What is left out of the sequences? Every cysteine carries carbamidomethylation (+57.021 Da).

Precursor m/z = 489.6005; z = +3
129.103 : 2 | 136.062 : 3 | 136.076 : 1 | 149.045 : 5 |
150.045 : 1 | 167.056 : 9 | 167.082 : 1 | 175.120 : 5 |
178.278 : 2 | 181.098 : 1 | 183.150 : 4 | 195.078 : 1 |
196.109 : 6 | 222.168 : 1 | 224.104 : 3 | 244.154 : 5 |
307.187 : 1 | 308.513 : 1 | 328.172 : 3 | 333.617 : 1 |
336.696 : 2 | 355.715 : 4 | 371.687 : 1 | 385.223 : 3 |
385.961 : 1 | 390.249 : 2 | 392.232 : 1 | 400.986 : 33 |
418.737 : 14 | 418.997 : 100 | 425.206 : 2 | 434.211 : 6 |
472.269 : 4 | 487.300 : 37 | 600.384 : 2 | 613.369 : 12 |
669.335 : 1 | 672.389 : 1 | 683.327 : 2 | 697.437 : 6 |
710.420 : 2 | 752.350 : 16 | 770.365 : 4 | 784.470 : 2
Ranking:
1. VRS[+79.9663]FISPIPSKR (near certain)
Calculated mass: 1465.7806 Da
Mass error: -0.7 ppm
Matched intensity: 31%
Precursor neutral mass: 1465.780 Da
Order taken from the database: V1-I5, S10-K11
Fragment ions:
129.103 : 2 (none) | 136.062 : 3 (none) | 136.076 : 1 (none) | 149.045 : 5 (none) |
150.045 : 1 (none) | 167.056 : 9 (none) | 167.082 : 1 (none) | 175.120 : 5 (y1+) |
178.278 : 2 (none) | 181.098 : 1 (none) | 183.150 : 4 (none) | 195.078 : 1 (none) |
196.109 : 6 (none) | 222.168 : 1 (none) | 224.104 : 3 (none) | 244.154 : 5 (y4++) |
307.187 : 1 (none) | 308.513 : 1 (none) | 328.172 : 3 (none) | 333.617 : 1 (none) |
336.696 : 2 (b6-H3PO4++) | 355.715 : 4 (none) | 371.687 : 1 (none) | 385.223 : 3 (b7-H3PO4++) |
385.961 : 1 (none) | 390.249 : 2 (y3+) | 392.232 : 1 (none) | 400.986 : 33 (none) |
418.737 : 14 (none) | 418.997 : 100 (none) | 425.206 : 2 (b7-H2O++) | 434.211 : 6 (b7++) |
472.269 : 4 (b4-H3PO4+) | 487.300 : 37 (y4+) | 600.384 : 2 (y5+) | 613.369 : 12 (none) |
669.335 : 1 (none) | 672.389 : 1 (b6-H3PO4+) | 683.327 : 2 (b5+) | 697.437 : 6 (y6+) |
710.420 : 2 (none) | 752.350 : 16 (b6-H2O+) | 770.365 : 4 (b6+) | 784.470 : 2 (y7+)

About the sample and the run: The study's record names Saccharomyces cerevisiae and Homo sapiens. Sample details: extract: phosphopeptides (Fe(III)-IMAC enrichment). Tandem mass spectra were obtained on Orbitrap Fusion Lumos.